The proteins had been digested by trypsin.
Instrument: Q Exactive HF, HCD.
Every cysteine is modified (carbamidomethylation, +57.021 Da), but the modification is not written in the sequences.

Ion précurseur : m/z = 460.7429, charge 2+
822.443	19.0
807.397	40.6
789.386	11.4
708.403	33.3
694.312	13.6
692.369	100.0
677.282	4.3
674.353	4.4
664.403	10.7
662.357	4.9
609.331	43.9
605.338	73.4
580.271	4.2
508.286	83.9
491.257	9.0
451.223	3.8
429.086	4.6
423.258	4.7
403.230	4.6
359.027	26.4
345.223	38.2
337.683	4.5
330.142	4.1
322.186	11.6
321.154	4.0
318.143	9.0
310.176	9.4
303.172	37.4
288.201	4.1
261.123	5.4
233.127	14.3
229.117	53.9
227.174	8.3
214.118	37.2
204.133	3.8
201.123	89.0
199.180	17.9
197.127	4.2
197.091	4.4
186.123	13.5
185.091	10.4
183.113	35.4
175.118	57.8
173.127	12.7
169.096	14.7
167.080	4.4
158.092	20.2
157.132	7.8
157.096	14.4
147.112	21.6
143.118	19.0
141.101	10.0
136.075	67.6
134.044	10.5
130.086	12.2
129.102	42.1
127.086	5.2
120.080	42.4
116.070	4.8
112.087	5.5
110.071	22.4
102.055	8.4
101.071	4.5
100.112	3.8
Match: LDSPYGIR [99%]
Molecular formula: C41H65N11O13; Monoisotopic mass: 919.4763 Da; Error: -5.5 ppm; Matched intensity: 57%; Backbone bonds with an ion: 7 of 7; Precursor neutral mass: 919.471 Da; Residues whose order the peaks leave open: none
Ions assigned: 112.087 [imm(R-NH3)], 136.075 [imm(Y)], 157.096 [internal SP-CO], 158.092 [y_1-NH3], 167.080 [internal SP-H2O], 175.118 [y_1], 185.091 [internal SP], 201.123 [a_2], 229.117 [b_2], 233.127 [internal PY-CO], 261.123 [internal PY], 288.201 [y_2], 303.172 [y_5 2+], 318.143 [internal PYG], 337.683 [y_6-H2O 2+], 345.223 [y_3], 491.257 [y_4-NH3], 508.286 [y_4], 605.338 [y_5], 674.353 [y_6-H2O], 692.369 [y_6], 789.386 [y_7-H2O], 807.397 [y_7]